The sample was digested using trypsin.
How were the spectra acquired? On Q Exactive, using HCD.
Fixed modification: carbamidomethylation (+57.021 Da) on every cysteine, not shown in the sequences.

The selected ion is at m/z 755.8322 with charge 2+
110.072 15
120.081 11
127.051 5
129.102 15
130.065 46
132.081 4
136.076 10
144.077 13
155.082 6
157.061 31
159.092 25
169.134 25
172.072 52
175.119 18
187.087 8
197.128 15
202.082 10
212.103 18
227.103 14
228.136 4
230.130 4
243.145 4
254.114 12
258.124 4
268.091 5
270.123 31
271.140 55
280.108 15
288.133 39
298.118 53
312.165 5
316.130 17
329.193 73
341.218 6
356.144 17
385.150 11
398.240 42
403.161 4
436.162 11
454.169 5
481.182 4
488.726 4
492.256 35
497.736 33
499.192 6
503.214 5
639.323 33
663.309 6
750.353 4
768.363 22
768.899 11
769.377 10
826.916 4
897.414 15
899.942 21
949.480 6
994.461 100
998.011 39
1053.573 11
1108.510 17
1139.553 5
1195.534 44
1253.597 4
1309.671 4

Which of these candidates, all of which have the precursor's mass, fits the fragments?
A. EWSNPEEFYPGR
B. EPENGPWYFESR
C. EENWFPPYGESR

The peptide is EWSNPEEFYPGR (A). Series b and y, matched ions: 12 for A, 3 for B and 1 for C.

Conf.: almost certain, 99%
Ion assignments:
y1 175.12
y3 329.19
y4 492.26
y5 639.32
y6 768.36
y7 897.41
y8 994.46
y8(2+) 497.74
y9 1108.51
y10 1195.53
b2 316.13
b3 403.16
y3-NH3 312.17
y6-H2O 750.35
y8-H2O(2+) 488.73
b2-H2O 298.12
b3-H2O 385.15
b4-H2O 499.19
a2 288.13
internal-PG 155.08
internal-SN 202.08
internal-NP 212.10
internal-PE 227.10
internal-PEE 356.14
internal-PEEF 503.21
F immonium 120.08
Y immonium 136.08
W immonium 159.09